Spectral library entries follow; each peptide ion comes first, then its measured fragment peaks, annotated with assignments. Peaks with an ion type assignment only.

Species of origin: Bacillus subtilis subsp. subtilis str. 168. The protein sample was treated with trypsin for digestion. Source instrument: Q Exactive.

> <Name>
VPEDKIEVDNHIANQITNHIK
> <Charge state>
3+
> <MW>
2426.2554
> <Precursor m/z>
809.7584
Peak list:
- 102.055; 2 "imm E"
- 110.072; 99 "imm H"
- 129.102; 27 "y1-H2O"
- 130.086; 7 "y1-NH3"
- 147.113; 18 "y1"
- 169.134; 25 "a2"
- 197.129; 26 "b2"
- 199.108; 10 "internal PE-CO"
- 223.154; 8 "internal HI-CO"
- 224.114; 4 "internal NH-CO"
- 227.103; 23 "internal PE"
- 244.130; 7 "internal DK"
- 251.150; 13 "internal HI"
- 252.110; 10 "internal NH"
- 260.196; 15 "y2"
- 326.172; 10 "b3"
- 342.132; 22 "internal PED"
- 365.195; 5 "internal NHI"
- 397.257; 13 "y3"
- 441.199; 13 "b4"
- 470.225; 15 "internal PEDK"
- 511.301; 8 "y4"
- 569.291; 10 "b5"
- 583.312; 5 "internal PEDKI"
- 612.349; 14 "y5"
- 644.861; 5 "y11^2"
- 664.364; 8 "b6-H2O"
- 682.375; 7 "b6"
- 712.348; 5 "internal PEDKIE"
- 725.436; 4 "y6"
- 779.375; 7 "b14-NH3^2"
- 811.422; 7 "b7"
- 851.926; 4 "b15^2"
- 853.486; 5 "y7"
- 864.440; 8 "y15-H2O^2"
- 892.465; 10 "b8-H2O"
- 910.478; 4 "b8"
- 967.536; 34 "y8"
- 994.039; 7 "y17^2"
- 1016.004; 6 "b18^2"
- 1021.547; 9 "y9-NH3"
- 1025.512; 15 "b9"
- 1038.573; 100 "y9"
- 1051.544; 17 "y18^2"
- 1139.555; 9 "b10"
- 1151.655; 17 "y10"
- 1164.582; 3 "y20^2"
- 1165.093; 6 "y20^2 iso1"
- 1248.622; 33 "a11"
- 1276.618; 41 "b11"
- 1389.695; 14 "b12"
- 1402.746; 11 "y12"
- 1460.729; 8 "b13"
- 1745.893; 12 "y15"
- 1858.968; 26 "y16"
- 2311.168; 14 "y20-NH3"
- 2328.203; 56 "y20"
ID confidence: 0.99